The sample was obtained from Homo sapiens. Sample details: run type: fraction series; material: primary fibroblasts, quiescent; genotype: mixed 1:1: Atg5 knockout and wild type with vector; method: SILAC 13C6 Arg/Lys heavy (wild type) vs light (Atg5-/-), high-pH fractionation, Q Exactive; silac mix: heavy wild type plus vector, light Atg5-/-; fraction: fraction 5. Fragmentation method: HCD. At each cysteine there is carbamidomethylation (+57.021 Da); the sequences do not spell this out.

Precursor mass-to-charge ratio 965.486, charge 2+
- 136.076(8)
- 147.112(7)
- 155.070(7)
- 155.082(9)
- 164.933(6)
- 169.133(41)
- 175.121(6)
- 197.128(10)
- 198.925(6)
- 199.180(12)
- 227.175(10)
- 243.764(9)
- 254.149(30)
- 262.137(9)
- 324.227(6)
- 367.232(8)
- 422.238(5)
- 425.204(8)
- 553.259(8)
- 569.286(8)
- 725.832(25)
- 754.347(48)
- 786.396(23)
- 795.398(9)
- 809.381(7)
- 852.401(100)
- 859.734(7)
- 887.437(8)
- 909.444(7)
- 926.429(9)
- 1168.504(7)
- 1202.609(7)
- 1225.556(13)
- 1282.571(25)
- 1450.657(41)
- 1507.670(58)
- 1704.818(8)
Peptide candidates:
  ILPVGPAGGNQMLEQYDK - 0.99
Intensity explained: 80%
Protein: Protein-L-isoaspartate(D-aspartate) O-methyltransferase (PCMT1, P22061)
Protein's organism: Homo sapiens
What each peak is:
136.076  imm Y
147.112  y1
155.082  GP internal
169.133  PV-CO internal
197.128  PV internal
199.180  a2
227.175  b2
254.149  PVG internal
262.137  y2
324.227  b3
367.232  LPVG internal
422.238  PVGPA internal
425.204  y3
553.259  y4
725.832  y13++
754.347  y14++
852.401  y16++
926.429  y7
1225.556  y10
1282.571  y11
1450.657  y13
1507.670  y14